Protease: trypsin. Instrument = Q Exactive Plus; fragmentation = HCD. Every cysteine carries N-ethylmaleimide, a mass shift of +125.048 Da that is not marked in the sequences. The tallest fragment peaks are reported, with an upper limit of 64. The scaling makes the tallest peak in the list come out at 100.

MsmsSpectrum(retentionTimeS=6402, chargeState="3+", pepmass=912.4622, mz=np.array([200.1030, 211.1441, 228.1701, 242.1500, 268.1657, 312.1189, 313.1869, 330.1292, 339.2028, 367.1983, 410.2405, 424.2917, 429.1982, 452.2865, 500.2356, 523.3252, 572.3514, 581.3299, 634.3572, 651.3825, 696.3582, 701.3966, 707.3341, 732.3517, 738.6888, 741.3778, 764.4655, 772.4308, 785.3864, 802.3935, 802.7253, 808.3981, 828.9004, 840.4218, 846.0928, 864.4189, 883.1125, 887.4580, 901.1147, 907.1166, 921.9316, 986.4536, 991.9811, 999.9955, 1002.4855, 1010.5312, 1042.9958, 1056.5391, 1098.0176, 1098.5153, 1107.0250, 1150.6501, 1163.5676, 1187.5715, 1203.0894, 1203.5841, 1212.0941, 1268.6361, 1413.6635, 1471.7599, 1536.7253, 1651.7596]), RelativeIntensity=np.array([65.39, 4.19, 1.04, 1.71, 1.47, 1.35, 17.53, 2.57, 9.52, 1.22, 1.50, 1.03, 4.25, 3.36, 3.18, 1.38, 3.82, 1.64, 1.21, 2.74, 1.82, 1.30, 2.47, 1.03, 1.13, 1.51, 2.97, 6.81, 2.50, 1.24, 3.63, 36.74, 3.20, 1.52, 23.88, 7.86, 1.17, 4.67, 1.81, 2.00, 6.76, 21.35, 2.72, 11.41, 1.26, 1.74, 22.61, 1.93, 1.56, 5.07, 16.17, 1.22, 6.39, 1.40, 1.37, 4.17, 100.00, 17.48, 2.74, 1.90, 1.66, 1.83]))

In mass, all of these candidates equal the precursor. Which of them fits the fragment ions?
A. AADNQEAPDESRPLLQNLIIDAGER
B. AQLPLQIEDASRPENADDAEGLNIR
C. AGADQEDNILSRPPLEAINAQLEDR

Selected: B, AQLPLQIEDASRPENADDAEGLNIR.

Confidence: 0.99
Peak assignments: y_22++ (1212.09) | b_2+ (200.10) | y_22+++ (808.40) | y_23+++ (846.09) | y_19++ (1043.00) | y_18++ (986.45) | b_3+ (313.19) | y_23++ (1268.64) | y_20++ (1107.03) | int(QLP) (339.20) | y_16++ (864.42) | y_7+ (772.43) | y_17++ (921.93) | y_21++ (1163.57) | y_20-NH3++ (1098.52) | y_8+ (887.46) | int(IEDA) (429.20) | int(LP) (211.14) | y_22-NH3++ (1203.58) | y_5+ (572.35) | int(QLPL) (452.29) | y_15++ (828.90) | b_7+ (764.47) | b_6+ (651.38) | y_13+ (1413.66) | y_14++ (785.39) | y_13++ (707.33) | int(PLQIED) (696.36) | int(QL) (242.15) | int(PLQIE) (581.33) | y_20-H2O++ (1098.02) | b_4+ (410.24) | y_11+ (1187.57) | b_5+ (523.33) | y_22-H2O++ (1203.09) | y_6+ (701.40) | y_9+ (1002.49) | b_6-NH3+ (634.36)